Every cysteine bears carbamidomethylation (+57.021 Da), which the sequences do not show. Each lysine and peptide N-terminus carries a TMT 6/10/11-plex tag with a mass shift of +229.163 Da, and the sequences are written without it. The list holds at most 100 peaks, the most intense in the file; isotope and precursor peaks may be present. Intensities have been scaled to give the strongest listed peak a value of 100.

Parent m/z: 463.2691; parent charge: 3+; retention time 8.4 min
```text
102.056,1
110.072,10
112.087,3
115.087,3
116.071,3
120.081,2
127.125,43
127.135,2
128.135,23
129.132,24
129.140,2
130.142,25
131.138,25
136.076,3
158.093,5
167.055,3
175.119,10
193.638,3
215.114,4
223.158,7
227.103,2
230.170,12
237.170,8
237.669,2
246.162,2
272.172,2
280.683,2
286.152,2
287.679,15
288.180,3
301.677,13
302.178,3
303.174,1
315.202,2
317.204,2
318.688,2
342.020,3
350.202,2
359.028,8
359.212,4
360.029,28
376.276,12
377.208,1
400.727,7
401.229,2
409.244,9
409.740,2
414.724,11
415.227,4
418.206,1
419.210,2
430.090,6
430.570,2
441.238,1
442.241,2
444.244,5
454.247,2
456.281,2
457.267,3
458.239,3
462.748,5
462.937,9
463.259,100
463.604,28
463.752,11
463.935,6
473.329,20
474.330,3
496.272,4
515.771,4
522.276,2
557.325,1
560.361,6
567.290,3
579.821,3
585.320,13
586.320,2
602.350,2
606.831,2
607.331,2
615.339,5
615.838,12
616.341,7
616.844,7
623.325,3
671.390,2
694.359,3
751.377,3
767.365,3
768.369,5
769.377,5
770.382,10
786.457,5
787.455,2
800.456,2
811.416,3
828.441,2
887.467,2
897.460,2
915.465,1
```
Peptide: RSEPESPK
Estimated confidence: firm
Modified residues: only the fixed ones; Chemical formula: C54[13C]8H104N14[15N]2O19; Theoretical neutral mass: 1386.7873 Da; Intensity explained: 41%; Bond coverage: 6 of 7; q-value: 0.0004; Taxon: Gallus gallus; Observed mass: 1386.785 Da; Residues whose order the peaks leave open: S2-E3
Peak labels:
mz,ion
127.125,tag reporter
131.138,tag reporter
130.142,tag reporter
129.132,tag reporter
128.135,tag reporter
473.329,y2
585.320,b3-NH3
301.677,b3++
376.276,y1
230.170,intact tag
414.724,b5++
237.170,y2++
560.361,y3
786.457,y5
415.227,b5++ isotope
112.087,imm R-NH3
811.416,b5-NH3
458.239,b6++
474.330,y2 isotope
193.638,b1++
302.178,b3++ isotope
457.267,prec-H2O+++
456.281,b2-NH3
602.350,b3
586.320,b3-NH3 isotope
828.441,b5
787.455,y5 isotope
350.202,b4++
280.683,y3++
127.135,tag reporter
237.669,y2++ isotope
272.172,y3-NH3++
129.140,tag reporter
671.390,y4-H2O
897.460,b6-H2O
915.465,b6
102.056,imm E

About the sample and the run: The sample is from Gallus gallus. Sample details: strain: specific-pathogen-free chicken; material: bursa of Fabricius; fraction: 5. Cleavage enzyme: trypsin. The peptide ions were fragmented by HCD; the mass spectrometer was Q Exactive Plus.